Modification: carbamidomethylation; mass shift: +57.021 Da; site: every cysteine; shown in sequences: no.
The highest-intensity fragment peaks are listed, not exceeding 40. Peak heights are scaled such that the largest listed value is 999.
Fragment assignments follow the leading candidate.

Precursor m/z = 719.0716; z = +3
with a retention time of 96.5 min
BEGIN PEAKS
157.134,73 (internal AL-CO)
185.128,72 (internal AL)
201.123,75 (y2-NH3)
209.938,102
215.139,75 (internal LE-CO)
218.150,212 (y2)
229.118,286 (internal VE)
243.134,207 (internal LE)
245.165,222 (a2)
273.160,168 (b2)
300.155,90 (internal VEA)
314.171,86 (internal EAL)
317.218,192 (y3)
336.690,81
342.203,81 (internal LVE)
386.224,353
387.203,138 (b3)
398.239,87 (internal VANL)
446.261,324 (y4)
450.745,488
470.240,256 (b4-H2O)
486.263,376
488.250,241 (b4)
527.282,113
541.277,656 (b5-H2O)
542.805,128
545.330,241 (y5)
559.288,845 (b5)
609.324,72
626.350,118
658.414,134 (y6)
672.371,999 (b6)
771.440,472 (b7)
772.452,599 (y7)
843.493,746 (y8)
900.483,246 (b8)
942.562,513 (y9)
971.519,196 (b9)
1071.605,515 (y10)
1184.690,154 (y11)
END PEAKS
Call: [Delta:H(2)C(2)]-VFNTALVEALEVANLVEVAK (85%)
Calculated mass: 2154.1936 Da; Mass error: -0.3 ppm; Explained intensity: 83%; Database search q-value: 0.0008; Source protein: Succinate dehydrogenase flavoprotein subunit (sdhA, Q0K8F9); Residues: 509-528; Observed mass: 2154.193 Da

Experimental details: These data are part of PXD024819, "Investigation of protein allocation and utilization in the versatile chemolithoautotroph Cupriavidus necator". Sample organism: Cupriavidus necator H16. Experimental condition: strain: H16 (DSM 428); genome: GCA_000009285.2; material: whole cells; setting: chemostat steady state; medium: minimal medium, ammonium limitation (fructose carbon source); dilution rate: 0.25 per hour. Cleavage enzyme: trypsin. Measured on Q Exactive HF (HCD).